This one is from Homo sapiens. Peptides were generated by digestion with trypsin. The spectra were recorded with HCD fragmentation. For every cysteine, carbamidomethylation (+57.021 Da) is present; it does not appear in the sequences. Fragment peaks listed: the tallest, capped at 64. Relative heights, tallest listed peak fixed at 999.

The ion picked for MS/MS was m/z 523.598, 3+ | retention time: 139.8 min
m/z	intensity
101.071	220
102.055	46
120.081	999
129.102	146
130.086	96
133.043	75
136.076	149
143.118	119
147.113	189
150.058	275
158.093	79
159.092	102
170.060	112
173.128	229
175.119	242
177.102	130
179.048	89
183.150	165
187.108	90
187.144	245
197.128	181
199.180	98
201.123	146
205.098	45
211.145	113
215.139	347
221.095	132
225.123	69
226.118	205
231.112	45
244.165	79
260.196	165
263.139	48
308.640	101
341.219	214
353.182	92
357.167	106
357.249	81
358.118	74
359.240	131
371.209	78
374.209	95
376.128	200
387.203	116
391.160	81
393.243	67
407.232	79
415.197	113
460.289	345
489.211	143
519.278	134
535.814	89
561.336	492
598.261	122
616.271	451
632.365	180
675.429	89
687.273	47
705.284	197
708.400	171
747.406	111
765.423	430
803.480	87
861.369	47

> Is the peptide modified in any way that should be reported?
Nope.

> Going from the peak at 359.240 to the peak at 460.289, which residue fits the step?
Taking the difference yields 101.049, in agreement with threonine (T), residue mass 101.048.

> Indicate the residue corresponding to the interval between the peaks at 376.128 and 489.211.
The difference is 113.083, which corresponds to leucine or isoleucine (L/I), residue mass 113.084.

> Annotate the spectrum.
175.119 = y1; 359.240 = y3; 460.289 = y4; 561.336 = y5; 708.400 = y6; 765.423 = y7; 376.128 = b3; 489.211 = b4; 705.284 = b6; 861.369 = b8; 158.093 = y1-NH3; 747.406 = y7-H2O; 374.209 = y7-H2O++; 358.118 = b3-H2O; 687.273 = b6-H2O; 133.043 = a1; 101.071 = imm. Q; 120.081 = imm. F

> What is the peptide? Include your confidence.
CSQLTDVGFTTLAR 99%

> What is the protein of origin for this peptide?
F-box/LRR-repeat protein 20 (FBXL20, Q96IG2), residues 283 to 296.